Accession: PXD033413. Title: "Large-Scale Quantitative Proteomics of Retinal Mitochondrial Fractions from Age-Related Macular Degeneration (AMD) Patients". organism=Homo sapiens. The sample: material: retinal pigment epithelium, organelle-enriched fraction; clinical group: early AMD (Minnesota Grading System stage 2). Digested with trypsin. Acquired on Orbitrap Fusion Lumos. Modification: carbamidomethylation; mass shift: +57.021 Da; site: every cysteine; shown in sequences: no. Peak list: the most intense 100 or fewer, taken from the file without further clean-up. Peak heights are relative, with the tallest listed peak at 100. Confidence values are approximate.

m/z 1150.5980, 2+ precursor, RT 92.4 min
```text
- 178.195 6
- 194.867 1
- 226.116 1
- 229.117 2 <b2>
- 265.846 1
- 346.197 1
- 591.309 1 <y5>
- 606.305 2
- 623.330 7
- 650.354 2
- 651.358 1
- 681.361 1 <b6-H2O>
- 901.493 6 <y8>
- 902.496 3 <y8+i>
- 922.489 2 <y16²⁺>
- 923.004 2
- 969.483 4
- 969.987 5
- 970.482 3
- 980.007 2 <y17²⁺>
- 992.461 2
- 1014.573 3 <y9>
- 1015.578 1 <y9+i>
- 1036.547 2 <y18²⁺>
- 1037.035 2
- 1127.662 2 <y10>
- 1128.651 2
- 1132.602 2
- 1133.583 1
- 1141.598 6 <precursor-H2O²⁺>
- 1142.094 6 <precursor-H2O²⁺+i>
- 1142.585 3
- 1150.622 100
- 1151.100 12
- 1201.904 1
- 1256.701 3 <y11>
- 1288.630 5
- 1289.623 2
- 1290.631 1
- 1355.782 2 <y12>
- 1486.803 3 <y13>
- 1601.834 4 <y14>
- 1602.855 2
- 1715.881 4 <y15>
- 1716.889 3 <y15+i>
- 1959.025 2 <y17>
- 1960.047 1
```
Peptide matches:
1. EVLDKNDMVELLGPRPFAEK (confidence 99%)
Modifications: none
Formula: C102H166N26O32S
Calculated monoisotopic mass: 2299.1882 Da
Mass error: -2.9 ppm
Share of listed intensity explained: 25%
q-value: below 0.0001
Protein: Mitochondrial inner membrane m-AAA protease component AFG3L2 (AFG3L2, Q9Y4W6)
Residues: 734-753
Protein's organism: Homo sapiens
Stretches of unproven order: E1-V2, G13-R15, P16-K20